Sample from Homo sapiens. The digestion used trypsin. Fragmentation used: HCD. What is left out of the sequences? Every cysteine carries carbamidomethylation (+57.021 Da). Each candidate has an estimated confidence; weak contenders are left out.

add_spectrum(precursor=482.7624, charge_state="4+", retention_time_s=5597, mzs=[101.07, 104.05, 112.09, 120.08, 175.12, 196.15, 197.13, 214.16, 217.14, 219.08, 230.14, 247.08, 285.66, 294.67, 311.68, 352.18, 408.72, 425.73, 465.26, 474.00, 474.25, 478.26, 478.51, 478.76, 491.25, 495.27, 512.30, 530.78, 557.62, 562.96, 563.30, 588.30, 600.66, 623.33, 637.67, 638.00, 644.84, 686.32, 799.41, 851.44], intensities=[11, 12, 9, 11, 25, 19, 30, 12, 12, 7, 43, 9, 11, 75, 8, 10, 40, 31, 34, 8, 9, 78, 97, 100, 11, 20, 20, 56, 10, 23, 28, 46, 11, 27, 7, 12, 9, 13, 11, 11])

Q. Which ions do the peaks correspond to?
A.
- y1, 175.12
- y3²⁺, 230.14
- y4²⁺, 294.67
- y5²⁺, 352.18
- y6²⁺, 408.72
- y7²⁺, 465.26
- y8²⁺, 530.78
- y9²⁺, 588.30
- y10²⁺, 644.84
- y13³⁺, 562.96
- y14³⁺, 600.66
- b4, 512.30
- b13²⁺, 799.41
- y4-H2O²⁺, 285.66
- y5-NH3, 686.32
- b4-NH3, 495.27
- b5-NH3, 623.33
- b5-H2O²⁺, 311.68
- b7-NH3, 851.44
- b7-H2O²⁺, 425.73
- b8-H2O²⁺, 491.25
- a1, 101.07
- a2, 214.16
- p-H2O⁴⁺, 478.26
- p-NH3⁴⁺, 478.51
- DM-CO internal, 219.08
- DM internal, 247.08
- M immonium, 104.05
- R-NH3 immonium, 112.09
- p-NH3⁴⁺ M+1, 478.76
- y13³⁺ M+1, 563.30

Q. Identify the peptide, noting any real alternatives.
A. QLNRQLDMILDEQRR [99%]